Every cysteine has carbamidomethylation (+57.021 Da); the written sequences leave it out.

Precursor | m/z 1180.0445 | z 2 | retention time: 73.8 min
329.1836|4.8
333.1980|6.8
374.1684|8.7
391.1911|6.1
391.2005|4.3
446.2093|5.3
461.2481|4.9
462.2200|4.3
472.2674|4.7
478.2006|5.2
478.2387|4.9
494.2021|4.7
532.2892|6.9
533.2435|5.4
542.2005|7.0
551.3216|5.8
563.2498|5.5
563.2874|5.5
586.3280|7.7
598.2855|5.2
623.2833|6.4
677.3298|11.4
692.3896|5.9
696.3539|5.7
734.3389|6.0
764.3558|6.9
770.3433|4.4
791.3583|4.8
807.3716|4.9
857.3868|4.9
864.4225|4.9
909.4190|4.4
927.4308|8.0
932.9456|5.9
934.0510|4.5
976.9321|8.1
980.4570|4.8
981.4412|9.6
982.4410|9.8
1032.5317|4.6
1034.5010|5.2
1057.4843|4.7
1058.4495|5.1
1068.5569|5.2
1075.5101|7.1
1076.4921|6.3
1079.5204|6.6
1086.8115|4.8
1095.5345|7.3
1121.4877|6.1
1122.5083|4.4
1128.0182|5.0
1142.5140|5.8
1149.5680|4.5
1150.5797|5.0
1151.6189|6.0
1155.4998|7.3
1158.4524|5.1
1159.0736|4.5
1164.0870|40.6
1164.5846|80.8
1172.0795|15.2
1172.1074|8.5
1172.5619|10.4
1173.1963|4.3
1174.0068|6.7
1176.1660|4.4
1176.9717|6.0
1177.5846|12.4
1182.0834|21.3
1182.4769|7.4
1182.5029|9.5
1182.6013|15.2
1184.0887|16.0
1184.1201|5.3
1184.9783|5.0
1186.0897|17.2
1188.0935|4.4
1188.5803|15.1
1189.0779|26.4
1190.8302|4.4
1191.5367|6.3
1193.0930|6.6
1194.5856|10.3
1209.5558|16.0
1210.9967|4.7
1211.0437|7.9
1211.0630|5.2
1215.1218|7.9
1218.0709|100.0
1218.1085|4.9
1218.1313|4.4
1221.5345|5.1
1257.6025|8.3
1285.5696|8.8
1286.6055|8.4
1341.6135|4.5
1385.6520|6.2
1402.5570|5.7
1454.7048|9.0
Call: NYLSQASYFYSNPEYAQWK
Match confidence: 0.90
Elemental formula: C111H147N25O33
Error: +6.4 ppm
Share of listed intensity explained: 9%
Cleavages seen: 10 of 18
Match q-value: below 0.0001
Measured neutral mass: 2358.074 Da
Labelled peaks:
333.1980 → y2
374.1684 → b3-NH3
391.2005 → b3
461.2481 → y3
478.2387 → b4
532.2892 → y4
677.3298 → b6
764.3558 → b7
807.3716 → y6-NH3
909.4190 → b8-H2O
927.4308 → b8
1122.5083 → y9
1285.5696 → y10

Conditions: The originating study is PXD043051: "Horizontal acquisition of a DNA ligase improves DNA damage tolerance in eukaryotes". Sample origin: Adineta vaga. The sample: material: whole animal soluble protein extract. The protease here was trypsin. The instrument used was timsTOF Pro.